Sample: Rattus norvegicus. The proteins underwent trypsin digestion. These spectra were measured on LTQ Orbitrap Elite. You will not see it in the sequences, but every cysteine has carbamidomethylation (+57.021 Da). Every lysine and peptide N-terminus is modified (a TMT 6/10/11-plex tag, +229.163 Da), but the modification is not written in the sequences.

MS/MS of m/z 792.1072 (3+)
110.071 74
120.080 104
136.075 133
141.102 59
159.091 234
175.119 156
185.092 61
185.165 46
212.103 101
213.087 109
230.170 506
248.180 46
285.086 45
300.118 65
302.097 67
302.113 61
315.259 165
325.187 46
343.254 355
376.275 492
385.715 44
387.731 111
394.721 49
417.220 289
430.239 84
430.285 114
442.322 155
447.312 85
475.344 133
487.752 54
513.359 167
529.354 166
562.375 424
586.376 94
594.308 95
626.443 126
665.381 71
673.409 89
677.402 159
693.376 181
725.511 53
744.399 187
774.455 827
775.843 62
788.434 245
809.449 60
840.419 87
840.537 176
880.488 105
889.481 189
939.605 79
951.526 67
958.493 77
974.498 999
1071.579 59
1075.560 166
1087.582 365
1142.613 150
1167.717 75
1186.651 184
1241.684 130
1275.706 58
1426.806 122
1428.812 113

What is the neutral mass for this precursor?
In daltons, 2373.300, from (m/z − 1.00728) × 3.

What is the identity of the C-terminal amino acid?
K (lysine).

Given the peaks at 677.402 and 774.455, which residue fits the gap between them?
Peak-to-peak difference 97.053; matches proline (P), residue mass 97.053.

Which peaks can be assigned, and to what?
376.28 = y1, 475.34 = y2, 562.38 = y3, 677.40 = y4, 774.46 = y5, 387.73 = y5++, 889.48 = y6, 1075.56 = y7, 343.25 = b1, 430.29 = b2, 529.35 = b3, 586.38 = b4, 673.41 = b5, 788.43 = b6, 974.50 = b8, 1087.58 = b9, 1186.65 = b10, 315.26 = a1, 185.09 = internal DP-CO, 213.09 = internal DP, 300.12 = internal PDS, 302.10 = internal DAD, 302.11 = internal WD, 159.09 = immonium W, 230.17 = tag ion

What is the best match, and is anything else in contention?
ISVGSDADLVIWDPDSVK - 99%

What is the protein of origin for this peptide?
Dihydropyrimidinase-related protein 2 (Dpysl2, P47942), residues 401 to 418.

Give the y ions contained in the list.
y1, y2, y3, y4, y5, y6 and y7.